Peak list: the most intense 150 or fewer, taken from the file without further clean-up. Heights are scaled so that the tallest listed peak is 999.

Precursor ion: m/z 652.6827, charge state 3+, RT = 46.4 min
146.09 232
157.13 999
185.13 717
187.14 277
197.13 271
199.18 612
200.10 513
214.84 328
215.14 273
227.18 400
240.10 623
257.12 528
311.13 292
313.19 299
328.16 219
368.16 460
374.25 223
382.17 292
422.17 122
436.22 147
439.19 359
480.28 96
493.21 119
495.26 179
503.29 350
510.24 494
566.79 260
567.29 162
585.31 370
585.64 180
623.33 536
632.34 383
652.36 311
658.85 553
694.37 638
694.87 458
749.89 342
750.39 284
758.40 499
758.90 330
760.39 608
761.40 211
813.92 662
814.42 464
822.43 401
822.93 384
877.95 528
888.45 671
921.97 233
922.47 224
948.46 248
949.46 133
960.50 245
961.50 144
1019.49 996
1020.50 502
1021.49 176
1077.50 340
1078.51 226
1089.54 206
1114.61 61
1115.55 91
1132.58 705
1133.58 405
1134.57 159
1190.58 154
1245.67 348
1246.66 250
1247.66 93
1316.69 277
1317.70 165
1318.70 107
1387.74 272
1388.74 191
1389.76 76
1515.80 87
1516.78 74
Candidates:
- LAQQQAALLMQQEERAK: 99%
Formula: C82H142N26O27S | Calculated mass: 1955.0258 Da | Precursor error: +0.2 ppm | Share of listed intensity explained: 72% | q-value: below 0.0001 | Protein match: Splicing factor 3B subunit 2 (Sf3b2, Q3UJB0) | Organism: Mus musculus | Observed mass: 1955.026 Da
Peak labels:
157.13 → a_2+
185.13 → b_2+
199.18 → int(LL-CO)
200.10 → int(AQ)
227.18 → int(LL)
257.12 → int(QQ)
313.19 → b_3+
328.16 → int(AQQ)
374.25 → y_3+
436.22 → y_7-NH3++
503.29 → y_4+
566.79 → y_9++
567.29 → y_9++ isotope
623.33 → y_10++
632.34 → y_5+
658.85 → y_11++
694.37 → y_12++
694.87 → y_12++ isotope
749.89 → y_13-NH3++
750.39 → y_13-NH3++ isotope
758.40 → y_13++
758.90 → y_13++ isotope
760.39 → y_6+
761.40 → y_6+ isotope
813.92 → y_14-NH3++
814.42 → y_14-NH3++ isotope
822.43 → y_14++
822.93 → y_14++ isotope
877.95 → y_15-NH3++
888.45 → y_7+
921.97 → y_16++
922.47 → y_16++ isotope
1019.49 → y_8+
1020.50 → y_8+ isotope
1115.55 → y_9-NH3+
1132.58 → y_9+
1133.58 → y_9+ isotope
1134.57 → y_9+ 2nd isotope
1245.67 → y_10+
1246.66 → y_10+ isotope
1247.66 → y_10+ 2nd isotope
1316.69 → y_11+
1317.70 → y_11+ isotope
1318.70 → y_11+ 2nd isotope
1387.74 → y_12+
1388.74 → y_12+ isotope
1515.80 → y_13+

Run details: The sample analysed here came from Mus musculus. Recorded for this sample: material: nuclear extract; extract: GFP-trap immunoprecipitate. The proteins underwent trypsin digestion. Fragmentation was carried out by HCD, with Q Exactive HF-X as the instrument.